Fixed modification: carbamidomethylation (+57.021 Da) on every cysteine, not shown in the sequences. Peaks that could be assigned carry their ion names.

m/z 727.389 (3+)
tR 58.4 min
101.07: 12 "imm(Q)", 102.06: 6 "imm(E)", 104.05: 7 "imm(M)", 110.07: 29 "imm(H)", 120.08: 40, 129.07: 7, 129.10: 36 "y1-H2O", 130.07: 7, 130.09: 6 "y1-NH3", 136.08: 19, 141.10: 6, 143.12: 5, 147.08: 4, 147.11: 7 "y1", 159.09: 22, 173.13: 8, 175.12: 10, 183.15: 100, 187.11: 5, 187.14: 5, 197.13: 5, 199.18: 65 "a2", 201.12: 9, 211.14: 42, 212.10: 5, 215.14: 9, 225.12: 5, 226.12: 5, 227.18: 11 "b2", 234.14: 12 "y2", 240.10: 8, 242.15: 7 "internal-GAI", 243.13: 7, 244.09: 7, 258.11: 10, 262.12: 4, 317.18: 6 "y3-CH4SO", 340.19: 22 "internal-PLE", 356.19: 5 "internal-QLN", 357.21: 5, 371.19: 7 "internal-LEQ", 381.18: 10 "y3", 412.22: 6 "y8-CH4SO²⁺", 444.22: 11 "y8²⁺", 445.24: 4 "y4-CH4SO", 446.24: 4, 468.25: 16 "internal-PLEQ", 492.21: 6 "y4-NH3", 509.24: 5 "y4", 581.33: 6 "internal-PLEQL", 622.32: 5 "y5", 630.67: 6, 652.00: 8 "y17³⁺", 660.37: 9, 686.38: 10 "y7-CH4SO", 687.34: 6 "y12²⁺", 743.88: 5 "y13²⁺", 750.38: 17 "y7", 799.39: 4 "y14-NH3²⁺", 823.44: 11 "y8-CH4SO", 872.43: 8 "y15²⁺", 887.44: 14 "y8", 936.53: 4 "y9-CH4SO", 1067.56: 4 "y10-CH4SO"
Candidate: LIPLEQLNQMLHGAIQM(+15.99)SK
Reliability: 0.99
Modifications: oxidation on M17; Chemical formula: C95H162N26O28S2; Calculated monoisotopic mass: 2179.1493 Da; Share of listed intensity explained: 51%; Bond coverage: 11 of 18; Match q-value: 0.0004

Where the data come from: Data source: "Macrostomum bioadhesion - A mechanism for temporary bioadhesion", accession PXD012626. The biological material was derived from Macrostomum lignano. The sample: strain: DV1. Digested with trypsin. Instrument: Q Exactive (fragmentation by HCD).